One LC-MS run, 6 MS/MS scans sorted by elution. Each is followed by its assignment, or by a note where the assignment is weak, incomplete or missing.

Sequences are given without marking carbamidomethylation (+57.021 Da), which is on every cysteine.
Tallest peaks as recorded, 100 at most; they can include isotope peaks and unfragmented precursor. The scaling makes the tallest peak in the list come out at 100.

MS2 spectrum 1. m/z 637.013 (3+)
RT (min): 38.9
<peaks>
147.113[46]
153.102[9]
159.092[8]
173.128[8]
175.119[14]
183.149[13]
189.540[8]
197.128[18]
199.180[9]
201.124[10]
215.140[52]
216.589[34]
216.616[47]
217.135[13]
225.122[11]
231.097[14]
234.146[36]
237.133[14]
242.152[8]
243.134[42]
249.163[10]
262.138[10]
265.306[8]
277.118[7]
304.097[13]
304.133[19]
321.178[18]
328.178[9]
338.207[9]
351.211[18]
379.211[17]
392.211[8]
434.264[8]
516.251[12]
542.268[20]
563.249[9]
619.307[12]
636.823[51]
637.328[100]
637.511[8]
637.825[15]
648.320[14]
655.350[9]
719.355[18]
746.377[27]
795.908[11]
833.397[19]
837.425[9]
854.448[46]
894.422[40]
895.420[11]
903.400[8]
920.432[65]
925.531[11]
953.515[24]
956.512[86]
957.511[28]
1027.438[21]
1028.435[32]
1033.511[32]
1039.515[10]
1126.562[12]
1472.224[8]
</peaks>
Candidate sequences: {"RQEQIQAVPLADSQAVR": "very likely, 90%"}
PTMs: none; Elemental formula: C80H137N27O27; Theoretical neutral mass: 1908.0177 Da; Backbone bonds with an ion: 7 of 16; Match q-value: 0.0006; Measured neutral mass: 1908.017 Da
Ions assigned:
- y1, 175.119
- b5 2+, 328.178
- b6 2+, 392.211
- b4, 542.268
- b5, 655.350
- y7, 746.377
- b7-NH3, 837.425
- b7, 854.448
- b8, 953.515
- y9, 956.512
- y9 isotope, 957.511

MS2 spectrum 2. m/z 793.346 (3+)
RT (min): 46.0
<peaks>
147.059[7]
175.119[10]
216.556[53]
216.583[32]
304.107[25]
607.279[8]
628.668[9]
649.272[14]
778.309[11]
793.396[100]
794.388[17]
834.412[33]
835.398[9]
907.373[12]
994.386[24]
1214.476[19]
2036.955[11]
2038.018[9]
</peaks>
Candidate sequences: {"HGLSPDLNMAQGYSEESEEER": "very likely, 90%"}
PTMs: none; Elemental formula: C97H148N28O40S; Theoretical neutral mass: 2377.0128 Da; Backbone bonds with an ion: 8 of 20; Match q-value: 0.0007; Measured neutral mass: 2377.016 Da
Ions assigned:
- y1, 175.119
- b6, 607.279
- y5, 649.272
- y6, 778.309
- b8, 834.412
- y7, 907.373
- y8, 994.386
- y10, 1214.476

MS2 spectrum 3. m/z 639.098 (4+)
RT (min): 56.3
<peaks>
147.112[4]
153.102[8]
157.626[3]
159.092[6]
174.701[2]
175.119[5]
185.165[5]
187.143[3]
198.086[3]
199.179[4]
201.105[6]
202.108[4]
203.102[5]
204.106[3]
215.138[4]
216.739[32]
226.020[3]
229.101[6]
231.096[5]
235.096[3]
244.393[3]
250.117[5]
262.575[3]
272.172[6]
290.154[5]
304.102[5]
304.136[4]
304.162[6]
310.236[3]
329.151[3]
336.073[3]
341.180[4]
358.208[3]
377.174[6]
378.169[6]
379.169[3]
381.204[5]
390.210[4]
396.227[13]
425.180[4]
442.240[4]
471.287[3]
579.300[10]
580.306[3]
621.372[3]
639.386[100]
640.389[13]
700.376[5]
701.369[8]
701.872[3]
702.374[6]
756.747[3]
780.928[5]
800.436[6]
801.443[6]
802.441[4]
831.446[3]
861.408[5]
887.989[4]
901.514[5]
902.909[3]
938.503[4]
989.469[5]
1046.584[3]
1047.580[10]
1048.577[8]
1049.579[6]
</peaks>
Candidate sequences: {"RGDLHVTLTSAAGTSTVLLAERER": "very likely, 90%"}
PTMs: none; Elemental formula: C107H185N35O37; Theoretical neutral mass: 2552.3671 Da; Backbone bonds with an ion: 10 of 23; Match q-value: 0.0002; Measured neutral mass: 2552.363 Da
Ions assigned:
- y1, 175.119
- b5 2+, 290.154
- y2, 304.162
- b3, 329.151
- b7-H2O 2+, 381.204
- b7 2+, 390.210
- b4, 442.240
- b5, 579.300
- b5 isotope, 580.306
- y15 2+, 780.928
- y16 2+, 831.446
- y17 2+, 887.989
- y18 2+, 938.503
- b21 2+, 1047.580

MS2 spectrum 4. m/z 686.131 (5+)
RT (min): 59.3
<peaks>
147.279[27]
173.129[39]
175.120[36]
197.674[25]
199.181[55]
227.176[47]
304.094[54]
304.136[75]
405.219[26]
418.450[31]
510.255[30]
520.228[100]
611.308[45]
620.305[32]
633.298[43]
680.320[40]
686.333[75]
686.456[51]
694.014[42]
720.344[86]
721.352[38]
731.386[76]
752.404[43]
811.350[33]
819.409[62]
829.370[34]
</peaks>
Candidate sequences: {"HGMALTSMYQNSNIQIHHYPNGIVTVNCAR": "toss-up, 60%"}
Measured neutral mass: 3425.619 Da
Ions assigned:
- y1, 175.120
- b5, 510.255
- y4, 520.228
- b6, 611.308
- b7-H2O, 680.320
- y6, 720.344
- y6 isotope, 721.352
- b8-H2O, 811.350
- y7, 819.409
- b8, 829.370

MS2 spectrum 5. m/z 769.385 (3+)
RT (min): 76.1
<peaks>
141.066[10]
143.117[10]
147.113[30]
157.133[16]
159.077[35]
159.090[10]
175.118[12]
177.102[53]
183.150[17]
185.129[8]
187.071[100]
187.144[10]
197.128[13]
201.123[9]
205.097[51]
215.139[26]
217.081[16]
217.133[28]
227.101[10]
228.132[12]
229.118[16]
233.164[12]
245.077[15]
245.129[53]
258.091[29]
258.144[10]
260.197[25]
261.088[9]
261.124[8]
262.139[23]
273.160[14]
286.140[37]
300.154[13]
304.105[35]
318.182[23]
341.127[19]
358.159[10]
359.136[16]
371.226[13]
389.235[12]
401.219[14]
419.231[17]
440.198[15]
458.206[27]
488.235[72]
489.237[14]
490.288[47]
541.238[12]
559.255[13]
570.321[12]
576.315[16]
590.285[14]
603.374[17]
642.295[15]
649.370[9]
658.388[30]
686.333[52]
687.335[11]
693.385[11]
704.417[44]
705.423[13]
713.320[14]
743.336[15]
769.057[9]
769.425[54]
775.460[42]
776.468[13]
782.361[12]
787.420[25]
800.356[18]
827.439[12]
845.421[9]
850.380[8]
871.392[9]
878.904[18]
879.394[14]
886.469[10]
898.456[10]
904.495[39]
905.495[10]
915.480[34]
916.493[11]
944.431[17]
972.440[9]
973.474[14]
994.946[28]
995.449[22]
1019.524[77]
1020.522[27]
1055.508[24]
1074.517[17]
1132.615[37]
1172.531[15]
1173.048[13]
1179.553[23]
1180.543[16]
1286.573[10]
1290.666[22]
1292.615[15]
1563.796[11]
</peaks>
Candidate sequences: {"GEVPCTVTTASALDEATLTELK": "near certain, 99%"}
PTMs: only the fixed ones; Elemental formula: C97H164N24O38S; Theoretical neutral mass: 2305.1359 Da; Backbone bonds with an ion: 14 of 21; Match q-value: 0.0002; Measured neutral mass: 2305.133 Da
Ions assigned:
- y1, 147.113
- a2, 159.077
- b2, 187.071
- a3, 258.144
- y2, 260.197
- b3, 286.140
- internal ALD, 300.154
- internal PCT-H2O, 341.127
- internal LDE, 358.159
- internal PCT, 359.136
- y3-H2O, 371.226
- y3, 389.235
- internal VPCT, 458.206
- y4, 490.288
- internal PCTVT, 559.255
- y5, 603.374
- y6, 704.417
- y6 isotope, 705.423
- b7, 743.336
- y7, 775.460
- y7 isotope, 776.468
- y8, 904.495
- y8 isotope, 905.495
- y9, 1019.524
- y9 isotope, 1020.522
- y10, 1132.615
- y12, 1290.666
- y15, 1563.796
Likely also present: GFITMALNSCHTSSLPTPEDK (3+), giving b2 205.097, y2 262.139, b3 318.182, b4 419.231, y4 488.235, y6 686.333

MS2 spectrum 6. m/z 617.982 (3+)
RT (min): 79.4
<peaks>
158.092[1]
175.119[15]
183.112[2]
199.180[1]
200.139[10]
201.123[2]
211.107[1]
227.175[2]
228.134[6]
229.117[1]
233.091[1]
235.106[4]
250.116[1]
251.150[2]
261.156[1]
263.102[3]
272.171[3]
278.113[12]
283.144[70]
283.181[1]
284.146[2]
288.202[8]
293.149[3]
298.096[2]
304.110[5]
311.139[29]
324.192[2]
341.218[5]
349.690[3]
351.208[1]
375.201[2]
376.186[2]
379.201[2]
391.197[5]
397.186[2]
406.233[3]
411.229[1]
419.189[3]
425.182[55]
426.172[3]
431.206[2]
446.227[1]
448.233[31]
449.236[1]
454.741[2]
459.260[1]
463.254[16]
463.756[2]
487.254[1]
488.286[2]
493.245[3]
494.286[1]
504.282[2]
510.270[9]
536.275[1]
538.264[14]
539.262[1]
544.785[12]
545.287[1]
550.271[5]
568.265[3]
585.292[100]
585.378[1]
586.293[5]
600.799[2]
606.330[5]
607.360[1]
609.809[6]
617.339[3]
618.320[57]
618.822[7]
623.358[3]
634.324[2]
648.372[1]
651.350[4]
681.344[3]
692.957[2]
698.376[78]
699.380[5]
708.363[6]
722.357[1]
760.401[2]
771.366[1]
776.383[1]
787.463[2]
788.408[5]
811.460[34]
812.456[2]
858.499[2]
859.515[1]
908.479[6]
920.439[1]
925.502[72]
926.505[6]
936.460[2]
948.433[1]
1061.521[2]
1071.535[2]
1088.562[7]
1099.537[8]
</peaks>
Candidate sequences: {"ADLVAEESPELLSPEPR": "very likely, 90%"}
PTMs: none; Elemental formula: C80H130N20O30; Theoretical neutral mass: 1850.9262 Da; Backbone bonds with an ion: 5 of 16; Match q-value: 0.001; Measured neutral mass: 1850.924 Da
Ions assigned:
- y1-NH3, 158.092
- y1, 175.119
- y2, 272.171
- y5 2+, 293.149
- y6 2+, 349.690
- y7 2+, 406.233
- y9-H2O 2+, 510.270
- y5-NH3, 568.265
- y5, 585.292
- y5 isotope, 586.293
- y6-NH3, 681.344
- y6, 698.376
- y6 isotope, 699.380
- y7, 811.460
- y7 isotope, 812.456

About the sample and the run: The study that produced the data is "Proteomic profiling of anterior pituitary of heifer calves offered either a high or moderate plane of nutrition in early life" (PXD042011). The biological source of the sample is Bos taurus. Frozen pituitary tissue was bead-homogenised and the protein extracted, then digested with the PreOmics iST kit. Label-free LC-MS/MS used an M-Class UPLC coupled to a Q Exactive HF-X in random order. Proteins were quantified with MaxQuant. The sample: material: anterior pituitary; time: 21 weeks of age. Proteolysis was carried out with trypsin. Peptides were fragmented with HCD.